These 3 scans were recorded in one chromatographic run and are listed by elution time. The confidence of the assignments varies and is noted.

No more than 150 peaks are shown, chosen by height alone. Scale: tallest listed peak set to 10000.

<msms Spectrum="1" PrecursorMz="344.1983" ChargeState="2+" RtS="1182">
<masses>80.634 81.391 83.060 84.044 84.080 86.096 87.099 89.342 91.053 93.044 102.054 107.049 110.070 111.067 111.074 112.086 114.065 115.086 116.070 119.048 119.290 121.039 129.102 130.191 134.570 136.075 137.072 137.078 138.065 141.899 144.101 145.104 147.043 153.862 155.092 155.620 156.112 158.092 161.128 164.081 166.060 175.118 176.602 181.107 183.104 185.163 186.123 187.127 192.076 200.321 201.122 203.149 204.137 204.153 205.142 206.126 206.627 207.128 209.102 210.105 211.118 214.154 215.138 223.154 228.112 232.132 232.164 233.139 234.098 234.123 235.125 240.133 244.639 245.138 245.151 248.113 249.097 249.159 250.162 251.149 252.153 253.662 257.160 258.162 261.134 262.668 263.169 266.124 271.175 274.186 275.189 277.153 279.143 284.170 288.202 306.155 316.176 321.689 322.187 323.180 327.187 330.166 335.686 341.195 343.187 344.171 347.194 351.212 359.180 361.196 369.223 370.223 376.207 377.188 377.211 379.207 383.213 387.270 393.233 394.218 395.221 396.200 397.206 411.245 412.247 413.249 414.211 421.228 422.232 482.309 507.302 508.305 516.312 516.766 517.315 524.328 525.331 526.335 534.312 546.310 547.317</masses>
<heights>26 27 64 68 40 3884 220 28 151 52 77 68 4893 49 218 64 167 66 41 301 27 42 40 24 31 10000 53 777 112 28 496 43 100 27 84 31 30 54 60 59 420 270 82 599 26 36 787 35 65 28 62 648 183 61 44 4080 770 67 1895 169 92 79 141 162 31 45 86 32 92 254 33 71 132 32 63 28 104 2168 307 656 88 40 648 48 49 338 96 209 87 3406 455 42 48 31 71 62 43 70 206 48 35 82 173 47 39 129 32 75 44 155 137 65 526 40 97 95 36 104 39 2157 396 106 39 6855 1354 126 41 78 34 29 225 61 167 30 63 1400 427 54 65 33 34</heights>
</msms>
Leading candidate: unknown
Precursor neutral mass: 686.382 Da

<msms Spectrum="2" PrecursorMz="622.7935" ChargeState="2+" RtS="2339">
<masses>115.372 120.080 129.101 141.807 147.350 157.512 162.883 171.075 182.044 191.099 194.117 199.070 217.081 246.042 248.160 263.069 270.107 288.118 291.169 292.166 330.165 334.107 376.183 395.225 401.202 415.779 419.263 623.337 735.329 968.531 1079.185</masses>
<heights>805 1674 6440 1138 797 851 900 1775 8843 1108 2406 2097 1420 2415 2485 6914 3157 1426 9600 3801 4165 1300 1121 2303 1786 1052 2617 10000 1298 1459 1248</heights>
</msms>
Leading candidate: no confident match
Precursor neutral mass: 1243.572 Da

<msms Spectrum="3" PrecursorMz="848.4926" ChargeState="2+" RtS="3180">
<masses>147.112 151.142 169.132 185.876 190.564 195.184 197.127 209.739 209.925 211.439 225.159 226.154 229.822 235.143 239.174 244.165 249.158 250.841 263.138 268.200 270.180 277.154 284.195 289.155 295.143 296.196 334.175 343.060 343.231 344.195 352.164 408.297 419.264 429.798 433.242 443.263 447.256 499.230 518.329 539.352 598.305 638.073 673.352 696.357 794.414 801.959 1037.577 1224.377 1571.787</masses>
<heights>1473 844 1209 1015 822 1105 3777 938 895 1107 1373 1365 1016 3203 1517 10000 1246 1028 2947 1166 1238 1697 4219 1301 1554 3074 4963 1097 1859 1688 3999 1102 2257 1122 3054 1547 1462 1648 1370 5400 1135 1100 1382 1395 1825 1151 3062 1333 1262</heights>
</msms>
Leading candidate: LGIYVIGFFFPVVPK, almost certain
Mods: none
Precursor neutral mass: 1694.971 Da
Fragment assignments:
147.112,y1
226.154,y2-H2O
244.165,y2
270.180,internal VIG
284.195,b3
296.196,internal PVV
334.175,internal GIY
343.231,y3
344.195,internal FPV
352.164,internal GFF
419.264,a4
433.242,internal GIYV
443.263,internal FPVV
447.256,b4
499.230,internal GFFF
539.352,y5
1037.577,y9

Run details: The specimen is from Flavobacterium johnsoniae UW101. Experimental condition: strain: UW101; material: soluble fraction; extract: SDS-PAGE gel bands, trypsin digest. For digestion, trypsin was used. MS instrument: Orbitrap Fusion Lumos.